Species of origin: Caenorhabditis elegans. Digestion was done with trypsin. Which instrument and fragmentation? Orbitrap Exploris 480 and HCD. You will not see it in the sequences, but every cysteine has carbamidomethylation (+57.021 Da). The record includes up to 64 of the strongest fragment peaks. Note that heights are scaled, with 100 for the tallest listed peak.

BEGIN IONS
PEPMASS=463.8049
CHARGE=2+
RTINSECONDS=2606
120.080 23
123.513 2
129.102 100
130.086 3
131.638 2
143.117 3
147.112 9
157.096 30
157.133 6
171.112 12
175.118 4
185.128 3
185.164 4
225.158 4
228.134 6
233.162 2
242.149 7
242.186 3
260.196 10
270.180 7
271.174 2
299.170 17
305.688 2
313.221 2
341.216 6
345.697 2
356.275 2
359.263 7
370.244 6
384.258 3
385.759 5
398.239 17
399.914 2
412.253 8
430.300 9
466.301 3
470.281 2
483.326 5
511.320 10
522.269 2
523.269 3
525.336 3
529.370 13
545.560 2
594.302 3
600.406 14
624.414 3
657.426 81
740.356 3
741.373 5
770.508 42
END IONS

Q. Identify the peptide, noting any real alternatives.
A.
- GVLGAVAVLK (prob. 99%)

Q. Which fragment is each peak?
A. {"a2": 129.102, "y1-NH3": 130.086, "int LG-CO": 143.117, "y1": 147.112, "b2": 157.096, "int LG": 171.112, "int GAV": 228.134, "int LGA": 242.149, "a3": 242.186, "y2": 260.196, "b3": 270.180, "int GAVA": 299.170, "int VLGA": 341.216, "y3": 359.263, "a5": 370.244, "y8^2": 385.759, "b5": 398.239, "y4": 430.300, "y5": 529.370, "y6": 600.406, "y7": 657.426, "y8": 770.508}

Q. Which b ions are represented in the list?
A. b2, b3 and b5.

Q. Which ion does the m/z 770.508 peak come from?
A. The annotation at m/z 770.508 is y8, which stands for the last 8 residues (LGAVAVLK), charge 1+.

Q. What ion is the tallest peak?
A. It is a2 at m/z 129.102: the first 2 residues (GV), charge 1+, minus CO.

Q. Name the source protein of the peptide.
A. ATP-dependent DNA helicase II subunit 2 (cku-80, Q21829), residues 116 to 125.